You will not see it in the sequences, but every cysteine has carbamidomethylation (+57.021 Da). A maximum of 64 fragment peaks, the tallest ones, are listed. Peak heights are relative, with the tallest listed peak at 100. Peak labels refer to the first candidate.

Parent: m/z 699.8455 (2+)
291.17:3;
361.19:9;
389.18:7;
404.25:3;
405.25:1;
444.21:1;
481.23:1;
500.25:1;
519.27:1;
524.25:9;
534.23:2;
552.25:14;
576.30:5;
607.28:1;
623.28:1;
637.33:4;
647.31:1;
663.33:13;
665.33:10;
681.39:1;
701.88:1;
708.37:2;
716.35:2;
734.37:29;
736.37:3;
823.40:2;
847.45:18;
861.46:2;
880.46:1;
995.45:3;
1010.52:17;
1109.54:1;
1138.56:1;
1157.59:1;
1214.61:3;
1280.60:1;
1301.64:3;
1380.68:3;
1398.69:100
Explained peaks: y3 +SGK = 291.17, y4 +I = 404.25, y5 +D = 519.27, y6 +G = 576.30, y7 +S = 663.33, y8 +A = 734.37, y9 +I = 847.45, y10 +Y = 1010.52, y11 +F = 1157.59, y12 +G = 1214.61, y13 +S = 1301.64, b4 = 389.18, b5 +Y = 552.25, b6 +I = 665.33, b7 +A = 736.37, b8 +S = 823.40, b10 +GD = 995.45, y8-H2O = 716.35, b5-H2O = 534.23, a4 = 361.19, a5 = 524.25, a6 = 637.33, precursor = 1398.69
First choice: PSGFYIASGDISGK, probability 99%
Modifications: none; Chemical formula: C63H95N15O21; Precursor error: -4.5 ppm; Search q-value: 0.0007; Source protein: WD repeat-containing protein 1 (Wdr1, O88342); Protein's organism: Mus musculus; Peptide ends: one end was not made by the enzyme; Order not fixed by the main ion series: S12-K14

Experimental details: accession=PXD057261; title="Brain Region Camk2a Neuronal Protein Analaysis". Species: Mus musculus. Camk2a+ excitatory neurons in mice were labelled in vivo with a cell-type-specific BONCAT tool (mutant PheRS expressed under Camk2a-Cre), brain regions were dissected, and labelled nascent proteins were enriched and analysed by LC-MS. These runs compare cortex from a BONCAT transgenic mouse with a wild-type background control to identify labelled neuronal proteins. Sample details: extract: BONCAT-labelled protein enrichment (DBCO beads). Digest: trypsin. Instrument = timsTOF Pro.